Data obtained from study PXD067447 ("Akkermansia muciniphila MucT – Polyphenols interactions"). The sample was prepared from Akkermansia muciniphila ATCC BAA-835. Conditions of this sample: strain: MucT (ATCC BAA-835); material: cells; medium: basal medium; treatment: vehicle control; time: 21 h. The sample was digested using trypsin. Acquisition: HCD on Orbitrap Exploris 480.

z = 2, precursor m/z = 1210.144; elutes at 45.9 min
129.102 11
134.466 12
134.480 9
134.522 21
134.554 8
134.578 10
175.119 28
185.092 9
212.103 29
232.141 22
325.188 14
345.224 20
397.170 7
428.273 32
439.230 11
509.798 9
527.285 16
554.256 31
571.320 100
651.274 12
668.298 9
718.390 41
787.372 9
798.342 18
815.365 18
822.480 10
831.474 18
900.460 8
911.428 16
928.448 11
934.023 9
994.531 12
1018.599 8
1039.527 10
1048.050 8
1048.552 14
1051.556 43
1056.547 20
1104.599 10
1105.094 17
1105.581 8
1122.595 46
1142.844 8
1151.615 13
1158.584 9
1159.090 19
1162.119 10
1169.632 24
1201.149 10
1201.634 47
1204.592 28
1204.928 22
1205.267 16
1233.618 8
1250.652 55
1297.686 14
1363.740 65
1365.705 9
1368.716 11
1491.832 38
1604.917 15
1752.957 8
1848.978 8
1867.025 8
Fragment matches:
ion	m/z
y1 +R	175.119
y2 +G	232.141
y3 +I	345.224
y5 +PE	571.320
y6 +F	718.390
y7 +L	831.474
y8 +Y	994.531
y9 +G	1051.556
y10 +A	1122.595
y11 +Q	1250.652
y12 +L	1363.740
y13 +K	1491.832
y14 +L	1604.917
y18(2+)	1048.050
y19(2+) +I	1104.599
b2 +PN	212.103
b3 +I	325.188
b4 +N	439.230
b5 +D	554.256
b6 +N	668.298
b7 +F	815.365
b8 +L	928.448
b9 +K	1056.547
b10 +L	1169.632
b11 +Q	1297.686
b12 +A	1368.716
b16	1848.978
y11-NH3	1233.618
b6-NH3	651.274
b7-NH3	798.342
b8-NH3	911.428
b9-NH3	1039.527
b10-H2O	1151.615
a7	787.372
a8	900.460
parent-NH3(2+)	1201.634
y18(2+) isotope	1048.552
y19(2+) isotope	1105.094
First choice: PNINDNFLKLQAGYLFPEIGR
Assignment confidence: 0.99
Chemical formula: C112H171N29O31
Backbone bonds with an ion: 18 of 20
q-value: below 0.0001
Source protein: LL-diaminopimelate aminotransferase (Amuc_1185, B2URC5)
Protein positions: 120-140
Species: Akkermansia muciniphila
Measured neutral mass: 2418.273 Da
Residues whose order the peaks leave open: P1-N2, P17-E18